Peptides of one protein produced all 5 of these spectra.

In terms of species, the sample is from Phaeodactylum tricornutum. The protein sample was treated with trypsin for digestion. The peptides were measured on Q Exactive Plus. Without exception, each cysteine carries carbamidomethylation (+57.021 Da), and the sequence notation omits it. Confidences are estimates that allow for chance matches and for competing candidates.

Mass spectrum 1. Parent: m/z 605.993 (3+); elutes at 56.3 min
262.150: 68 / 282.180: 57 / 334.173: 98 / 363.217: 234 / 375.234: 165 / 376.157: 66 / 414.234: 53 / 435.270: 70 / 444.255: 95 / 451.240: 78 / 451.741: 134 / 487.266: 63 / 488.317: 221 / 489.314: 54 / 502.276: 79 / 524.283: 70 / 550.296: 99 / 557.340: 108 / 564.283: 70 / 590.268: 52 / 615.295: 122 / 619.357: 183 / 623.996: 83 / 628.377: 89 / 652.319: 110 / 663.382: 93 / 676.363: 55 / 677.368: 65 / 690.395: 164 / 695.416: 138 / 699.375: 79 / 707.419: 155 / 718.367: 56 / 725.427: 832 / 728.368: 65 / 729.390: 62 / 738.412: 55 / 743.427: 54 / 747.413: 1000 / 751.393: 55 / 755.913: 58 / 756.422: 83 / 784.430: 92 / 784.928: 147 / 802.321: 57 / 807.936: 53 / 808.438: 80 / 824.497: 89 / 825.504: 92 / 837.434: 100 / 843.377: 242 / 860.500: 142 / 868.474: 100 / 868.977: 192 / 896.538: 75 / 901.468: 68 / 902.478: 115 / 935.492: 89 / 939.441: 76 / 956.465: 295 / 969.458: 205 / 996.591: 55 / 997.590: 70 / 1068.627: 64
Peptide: NNLKEDELIGAMIISR (0.99)
Assigned peaks: 262.150 y2+, 375.234 y3+, 488.317 y4+, 619.357 y5+, 690.395 y6+, 729.390 y13-NH3++, 747.413 y7+, 843.377 b7+, 860.500 y8+, 939.441 b8-NH3+, 956.465 b8+

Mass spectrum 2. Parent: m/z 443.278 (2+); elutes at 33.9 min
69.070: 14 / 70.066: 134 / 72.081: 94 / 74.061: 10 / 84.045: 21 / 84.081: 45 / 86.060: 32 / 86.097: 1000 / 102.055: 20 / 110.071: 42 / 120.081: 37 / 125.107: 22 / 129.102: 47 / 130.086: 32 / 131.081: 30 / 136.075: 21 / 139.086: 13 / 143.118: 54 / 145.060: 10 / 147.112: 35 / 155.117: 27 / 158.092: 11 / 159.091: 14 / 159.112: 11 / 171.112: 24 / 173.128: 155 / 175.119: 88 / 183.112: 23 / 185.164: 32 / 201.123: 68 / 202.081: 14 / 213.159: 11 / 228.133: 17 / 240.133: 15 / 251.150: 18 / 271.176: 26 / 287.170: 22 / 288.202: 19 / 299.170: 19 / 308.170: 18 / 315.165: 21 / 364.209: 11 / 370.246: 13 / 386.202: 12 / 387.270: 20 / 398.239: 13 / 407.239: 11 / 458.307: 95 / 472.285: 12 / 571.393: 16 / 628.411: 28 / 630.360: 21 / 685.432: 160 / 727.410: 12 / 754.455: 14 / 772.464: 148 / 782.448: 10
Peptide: LSGGIAVIR (0.99)
Assigned peaks: 72.081 imm(V), 86.097 imm(L/I), 143.118 int. GI-CO, 145.060 int. SG, 158.092 y1-NH3+, 171.112 int. GI, 173.128 a2+, 175.119 y1+, 183.112 b2-H2O+, 185.164 int. VI-CO, 201.123 b2+, 202.081 int. SGG, 213.159 int. VI, 228.133 int. GGI, 240.133 b3-H2O+, 271.176 y2-NH3+, 287.170 a4+, 288.202 y2+, 299.170 int. GGIA, 315.165 b4+, 370.246 y3-NH3+, 387.270 y3+, 458.307 y4+, 571.393 y5+, 628.411 y6+, 685.432 y7+, 754.455 y8-H2O+, 772.464 y8+

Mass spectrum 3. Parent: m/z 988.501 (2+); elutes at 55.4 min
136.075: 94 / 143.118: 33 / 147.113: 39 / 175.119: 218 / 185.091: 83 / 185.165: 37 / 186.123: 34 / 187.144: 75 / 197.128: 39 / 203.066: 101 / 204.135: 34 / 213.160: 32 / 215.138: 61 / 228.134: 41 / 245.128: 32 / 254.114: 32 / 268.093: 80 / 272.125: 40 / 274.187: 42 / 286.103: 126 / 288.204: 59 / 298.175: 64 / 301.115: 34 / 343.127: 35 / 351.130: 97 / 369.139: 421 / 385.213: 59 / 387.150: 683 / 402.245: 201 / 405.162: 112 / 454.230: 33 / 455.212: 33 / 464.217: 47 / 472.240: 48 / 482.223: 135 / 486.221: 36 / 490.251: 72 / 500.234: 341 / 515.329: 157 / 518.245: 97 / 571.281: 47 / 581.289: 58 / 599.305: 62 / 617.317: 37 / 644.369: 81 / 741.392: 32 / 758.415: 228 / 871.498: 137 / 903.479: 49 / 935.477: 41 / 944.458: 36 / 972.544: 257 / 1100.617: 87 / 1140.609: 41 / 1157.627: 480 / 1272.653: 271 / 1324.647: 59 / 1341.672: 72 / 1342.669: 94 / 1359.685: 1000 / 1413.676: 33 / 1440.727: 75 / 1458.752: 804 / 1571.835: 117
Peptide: DSTTIVSDGQTLNEINIR (0.99)
Assigned peaks: 175.119 y1+, 185.165 int. IV-CO, 187.144 int. TI-CO, 197.128 int. TI-H2O, 203.066 b2+, 213.160 int. IV, 215.138 int. TI, 228.134 int. LN, 286.103 b3-H2O+, 288.204 y2+, 301.115 int. DGQ, 387.150 b4-H2O+, 402.245 y3+, 405.162 b4+, 490.251 a5+, 500.234 b5-H2O+, 515.329 y4+, 518.245 b5+, 599.305 b6-H2O+, 617.317 b6+, 644.369 y5+, 741.392 y6-NH3+, 758.415 y6+, 871.498 y7+, 972.544 y8+, 1140.609 y10-NH3+, 1157.627 y10+, 1272.653 y11+, 1341.672 y12-H2O+, 1342.669 y12-NH3+, 1359.685 y12+, 1458.752 y13+, 1571.835 y14+

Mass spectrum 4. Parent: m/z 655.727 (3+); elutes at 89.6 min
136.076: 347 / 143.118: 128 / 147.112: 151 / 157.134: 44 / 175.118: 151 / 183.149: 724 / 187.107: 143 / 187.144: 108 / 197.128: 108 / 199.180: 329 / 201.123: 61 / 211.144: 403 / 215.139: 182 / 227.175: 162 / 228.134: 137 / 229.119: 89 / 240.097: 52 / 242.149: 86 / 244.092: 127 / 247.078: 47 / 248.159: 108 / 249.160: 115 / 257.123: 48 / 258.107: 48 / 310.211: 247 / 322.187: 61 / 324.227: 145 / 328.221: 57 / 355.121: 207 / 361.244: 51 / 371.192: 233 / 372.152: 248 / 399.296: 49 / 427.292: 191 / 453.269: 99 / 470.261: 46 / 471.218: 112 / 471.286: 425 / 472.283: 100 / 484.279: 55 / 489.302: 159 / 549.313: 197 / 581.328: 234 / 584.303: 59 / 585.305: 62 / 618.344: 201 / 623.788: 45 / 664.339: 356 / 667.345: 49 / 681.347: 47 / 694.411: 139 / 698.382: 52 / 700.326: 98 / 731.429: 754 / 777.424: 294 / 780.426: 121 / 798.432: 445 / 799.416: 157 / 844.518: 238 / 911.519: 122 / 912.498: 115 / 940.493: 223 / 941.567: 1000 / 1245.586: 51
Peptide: ITLVQQDLLPILEQITK (0.99)
Assigned peaks: 147.112 y1+, 183.149 int. LP-CO, 187.144 a2+, 197.128 b2-H2O+, 199.180 int. LL-CO, 201.123 int. DL-CO, 211.144 int. LP, 215.139 b2+, 227.175 int. LL, 228.134 int. VQ, 229.119 int. DL, 240.097 int. EQ-H2O, 242.149 int. QI, 244.092 int. QD, 248.159 y2+, 257.123 int. QQ, 258.107 int. EQ, 310.211 b3-H2O+, 324.227 int. LLP, 328.221 b3+, 361.244 y3+, 371.192 int. LEQ, 372.152 int. QQD, 399.296 a4+, 427.292 b4+, 453.269 int. PILE, 470.261 int. QDLL, 471.218 int. VQQD, 471.286 y8++, 484.279 int. ILEQ, 489.302 y4+, 581.328 int. PILEQ, 618.344 y5+, 694.411 int. PILEQI, 731.429 y6+, 780.426 b7-H2O+, 798.432 b7+, 844.518 y7+, 911.519 b8+, 941.567 y8+

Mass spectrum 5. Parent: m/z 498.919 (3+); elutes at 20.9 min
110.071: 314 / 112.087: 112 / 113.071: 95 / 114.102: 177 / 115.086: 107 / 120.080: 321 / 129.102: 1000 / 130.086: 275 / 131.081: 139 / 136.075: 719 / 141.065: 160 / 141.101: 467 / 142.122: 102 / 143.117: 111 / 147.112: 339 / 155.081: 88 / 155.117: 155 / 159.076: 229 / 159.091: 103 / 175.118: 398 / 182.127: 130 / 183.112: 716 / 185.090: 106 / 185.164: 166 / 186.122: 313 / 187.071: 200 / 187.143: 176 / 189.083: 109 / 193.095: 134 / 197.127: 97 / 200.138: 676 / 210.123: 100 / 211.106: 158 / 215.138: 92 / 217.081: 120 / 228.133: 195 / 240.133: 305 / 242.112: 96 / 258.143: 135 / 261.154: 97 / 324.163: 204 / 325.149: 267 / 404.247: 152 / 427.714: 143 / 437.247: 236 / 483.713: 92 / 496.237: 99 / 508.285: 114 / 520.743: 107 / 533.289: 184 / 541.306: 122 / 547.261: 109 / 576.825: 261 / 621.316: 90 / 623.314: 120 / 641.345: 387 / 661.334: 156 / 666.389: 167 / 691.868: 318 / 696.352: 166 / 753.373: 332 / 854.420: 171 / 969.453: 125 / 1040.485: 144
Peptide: QVNIADTGYEKEK (0.99)
Assigned peaks: 129.102 y1-H2O+, 130.086 y1-NH3+, 136.075 imm(Y), 147.112 y1+, 200.138 a2+, 210.123 b2-H2O+, 211.106 b2-NH3+, 228.133 b2+, 258.143 y2-H2O+, 324.163 b3-H2O+, 325.149 b3-NH3+, 404.247 y3+, 427.714 y7++, 437.247 b4-H2O+, 508.285 b5-H2O+, 520.743 y9++, 533.289 y4+, 623.314 b6-H2O+, 696.352 y5+, 753.373 y6+, 854.420 y7+, 969.453 y8+, 1040.485 y9+

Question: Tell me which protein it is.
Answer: Chaperonin GroEL, chloroplastic (groEL, A0T0H6).

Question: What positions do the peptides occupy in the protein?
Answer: ITLVQQDLLPILEQITK (226-242), DSTTIVSDGQTLNEINIR (328-345), QVNIADTGYEKEK (352-364), LSGGIAVIR (372-380), NNLKEDELIGAMIISR (432-447).

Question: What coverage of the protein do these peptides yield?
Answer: They account for 73 of the protein's 533 residues (14%).